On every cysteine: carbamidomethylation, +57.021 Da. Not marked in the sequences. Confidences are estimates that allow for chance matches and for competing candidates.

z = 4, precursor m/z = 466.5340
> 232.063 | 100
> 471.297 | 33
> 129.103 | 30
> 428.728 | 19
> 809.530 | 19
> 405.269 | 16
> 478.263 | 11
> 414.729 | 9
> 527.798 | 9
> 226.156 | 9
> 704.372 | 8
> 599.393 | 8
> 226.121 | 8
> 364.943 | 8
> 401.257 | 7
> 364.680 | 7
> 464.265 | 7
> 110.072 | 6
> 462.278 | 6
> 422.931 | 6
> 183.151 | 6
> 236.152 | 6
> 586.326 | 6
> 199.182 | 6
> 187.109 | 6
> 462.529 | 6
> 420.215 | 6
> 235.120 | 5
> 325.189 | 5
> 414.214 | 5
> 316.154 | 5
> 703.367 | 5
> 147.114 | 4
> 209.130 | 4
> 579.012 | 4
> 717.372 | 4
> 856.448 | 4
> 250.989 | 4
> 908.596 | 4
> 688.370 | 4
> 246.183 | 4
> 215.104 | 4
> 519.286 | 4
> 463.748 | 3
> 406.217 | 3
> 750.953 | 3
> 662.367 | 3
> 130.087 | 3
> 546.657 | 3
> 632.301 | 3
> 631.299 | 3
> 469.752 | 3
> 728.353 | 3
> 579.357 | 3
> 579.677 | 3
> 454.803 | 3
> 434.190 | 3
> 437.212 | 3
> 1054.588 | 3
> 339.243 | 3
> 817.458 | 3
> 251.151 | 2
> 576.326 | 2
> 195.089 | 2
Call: KPHLAN[Deamidated]GHVVPIKPQVK 99%
Molecular formula: C86H143N25O21
Monoisotopic mass: 1862.0890 Da
Error: +9.6 ppm
Explained intensity: 54%
Bond coverage: 12 of 16
Organism: Homo sapiens
Labelled peaks:
  147.11 y1
  246.18 y2
  471.30 y4
  236.15 y4++
  599.39 y5
  809.53 y7
  405.27 y7++
  908.60 y8
  454.80 y8++
  401.26 y11+++
  750.95 y14++
  546.66 y15+++
  579.01 y16+++
  226.16 b2
  662.37 b6
  856.45 b8
  428.73 b8++
  478.26 b9++
  1054.59 b10
  527.80 b10++
  576.33 b11++
  129.10 y1-H2O
  130.09 y1-NH3
  209.13 b2-NH3
  420.22 b8-NH3++
  469.75 b9-NH3++
  519.29 b10-NH3++
  462.28 p-NH3++++
  195.09 internal-GH
  226.12 internal-PQ
  235.12 internal-PH
  251.15 internal-HL
  325.19 internal-PQV
  339.24 internal-PIK
  110.07 immonium H
  462.53 p-NH3++++ isotope

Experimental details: Sample: Homo sapiens. Fragmented using HCD.